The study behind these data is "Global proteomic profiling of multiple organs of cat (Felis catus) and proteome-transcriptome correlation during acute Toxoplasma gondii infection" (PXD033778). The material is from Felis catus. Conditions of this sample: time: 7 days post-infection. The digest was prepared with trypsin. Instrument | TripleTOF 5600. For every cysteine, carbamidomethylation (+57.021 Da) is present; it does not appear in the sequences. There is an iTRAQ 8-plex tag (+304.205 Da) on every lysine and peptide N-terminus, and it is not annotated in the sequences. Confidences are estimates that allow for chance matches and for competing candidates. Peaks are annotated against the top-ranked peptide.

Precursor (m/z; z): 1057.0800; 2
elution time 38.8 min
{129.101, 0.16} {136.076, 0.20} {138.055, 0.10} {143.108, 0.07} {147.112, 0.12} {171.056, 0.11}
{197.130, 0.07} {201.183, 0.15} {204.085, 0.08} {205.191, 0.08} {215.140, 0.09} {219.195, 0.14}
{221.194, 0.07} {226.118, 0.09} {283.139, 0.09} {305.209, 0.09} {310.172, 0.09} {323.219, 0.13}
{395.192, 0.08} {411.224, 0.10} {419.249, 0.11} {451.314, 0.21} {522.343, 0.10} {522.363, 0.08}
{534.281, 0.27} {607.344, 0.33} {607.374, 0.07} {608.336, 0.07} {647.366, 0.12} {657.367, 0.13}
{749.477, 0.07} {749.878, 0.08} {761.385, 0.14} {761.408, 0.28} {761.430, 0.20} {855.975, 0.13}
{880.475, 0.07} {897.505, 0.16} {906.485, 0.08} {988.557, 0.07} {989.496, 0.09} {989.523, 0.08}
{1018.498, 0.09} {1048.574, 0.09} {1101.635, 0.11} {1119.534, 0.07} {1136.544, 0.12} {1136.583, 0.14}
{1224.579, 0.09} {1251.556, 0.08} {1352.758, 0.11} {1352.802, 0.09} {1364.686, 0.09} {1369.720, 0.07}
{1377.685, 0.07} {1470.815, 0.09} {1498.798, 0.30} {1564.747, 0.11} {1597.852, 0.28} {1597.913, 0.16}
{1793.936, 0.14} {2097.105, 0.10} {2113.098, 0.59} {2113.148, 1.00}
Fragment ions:
y1: 451.314
y2: 522.363
y4: 749.477
y9: 1352.758
b1: 419.249
b2: 534.281
b3: 647.366
b4: 761.408
b6: 989.496
b7: 1136.583
b9: 1364.686
b7-NH3: 1119.534
precursor-NH3^2+: 1048.574
precursor: 2113.148
intact tag: 305.209
Best hit: NDLNPMFLDQVAK, firm, 99%
Elemental formula: C80[13C]14H153N23[15N]2O27S | Mass error: -2.1 ppm | Explained intensity: 31% | Bond coverage: 9 of 12 | Organism: Felis catus | Measured neutral mass: 2112.145 Da | Order not shown by the fragments: P5-M6, L8-D9, Q10-V11